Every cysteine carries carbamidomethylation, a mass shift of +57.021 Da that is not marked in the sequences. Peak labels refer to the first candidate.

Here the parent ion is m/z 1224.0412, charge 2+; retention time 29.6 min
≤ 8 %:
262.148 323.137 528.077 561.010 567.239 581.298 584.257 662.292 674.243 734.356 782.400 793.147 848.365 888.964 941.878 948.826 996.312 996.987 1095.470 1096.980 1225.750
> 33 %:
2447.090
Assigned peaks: y_2+ (262.148) | y_8+ (848.365) | y_6+ (662.292) | y_21++ (1095.470) | b_5-NH3+ (567.239) | b_14-NH3++ (734.356) | b_5+ (584.257)
Shortlist:
1. KEPNDPNAMTVSTVDADGMPDSR (about even)
Precursor neutral mass: 2446.068 Da

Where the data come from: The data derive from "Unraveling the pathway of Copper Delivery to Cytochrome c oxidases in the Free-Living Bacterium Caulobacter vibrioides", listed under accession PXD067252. The sample was taken from Caulobacter vibrioides NA1000. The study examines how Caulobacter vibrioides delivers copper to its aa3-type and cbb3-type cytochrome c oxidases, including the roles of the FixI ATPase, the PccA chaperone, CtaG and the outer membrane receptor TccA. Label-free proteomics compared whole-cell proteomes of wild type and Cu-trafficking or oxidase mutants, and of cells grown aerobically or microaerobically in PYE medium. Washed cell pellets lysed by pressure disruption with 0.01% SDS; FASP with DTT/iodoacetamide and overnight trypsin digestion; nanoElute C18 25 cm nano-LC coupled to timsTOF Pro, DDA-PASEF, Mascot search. Experimental condition: strain: NA1000; material: whole cells. The protein sample was treated with trypsin for digestion. The experiment used timsTOF Pro as its mass spectrometer.